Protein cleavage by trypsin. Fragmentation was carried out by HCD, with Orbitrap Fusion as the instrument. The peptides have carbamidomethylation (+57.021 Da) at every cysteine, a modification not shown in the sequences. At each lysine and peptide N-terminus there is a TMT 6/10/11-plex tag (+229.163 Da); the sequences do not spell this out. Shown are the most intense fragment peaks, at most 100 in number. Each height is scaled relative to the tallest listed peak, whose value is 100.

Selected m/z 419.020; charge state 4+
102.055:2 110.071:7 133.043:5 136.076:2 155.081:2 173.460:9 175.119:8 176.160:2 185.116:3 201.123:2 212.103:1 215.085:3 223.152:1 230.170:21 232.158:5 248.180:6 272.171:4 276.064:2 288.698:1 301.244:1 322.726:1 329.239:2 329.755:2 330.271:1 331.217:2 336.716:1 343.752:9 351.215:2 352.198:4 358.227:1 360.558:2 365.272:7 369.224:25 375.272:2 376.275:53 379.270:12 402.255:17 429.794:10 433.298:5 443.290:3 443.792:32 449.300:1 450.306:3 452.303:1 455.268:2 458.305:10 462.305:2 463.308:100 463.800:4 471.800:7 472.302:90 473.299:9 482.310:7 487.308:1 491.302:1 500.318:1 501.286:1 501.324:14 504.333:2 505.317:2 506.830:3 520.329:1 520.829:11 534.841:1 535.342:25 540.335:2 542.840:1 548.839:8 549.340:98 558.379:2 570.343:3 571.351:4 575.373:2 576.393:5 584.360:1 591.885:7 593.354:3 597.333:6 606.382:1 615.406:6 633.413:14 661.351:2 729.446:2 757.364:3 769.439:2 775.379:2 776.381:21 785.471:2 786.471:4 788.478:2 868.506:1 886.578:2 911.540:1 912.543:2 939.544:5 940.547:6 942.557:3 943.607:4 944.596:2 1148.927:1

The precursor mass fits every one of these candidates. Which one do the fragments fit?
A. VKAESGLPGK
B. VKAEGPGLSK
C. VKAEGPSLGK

B
Looking at matched b and y ions, we get 8 for A, 14 for B and 11 for C.

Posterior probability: 99%
Explained peaks:
* 102.055 = immonium E
* 155.081 = int(GP)
* 201.123 = int(LS)
* 212.103 = int(GPG)
* 223.152 = y2-H2O++
* 230.170 = intact tag
* 232.158 = y2++
* 288.698 = y3++
* 301.244 = a1
* 329.239 = b1
* 343.752 = b2++
* 376.275 = y1
* 379.270 = b3++
* 443.792 = b4++
* 463.308 = y2
* 472.302 = b5++
* 520.829 = b6++
* 540.335 = b7-H2O++
* 549.340 = b7++
* 558.379 = y3-H2O
* 576.393 = y3
* 615.406 = y4-H2O
* 633.413 = y4
* 886.578 = b4
Apparently also in the isolation window: TAVCDIPPR, 3+, precursor 419.90. Ions: y1 175.119, y2 272.171, y3 369.224, b2 402.255, y4 482.310, b3 501.324, y5 597.333, b4 661.351, y6 757.364, b5 776.381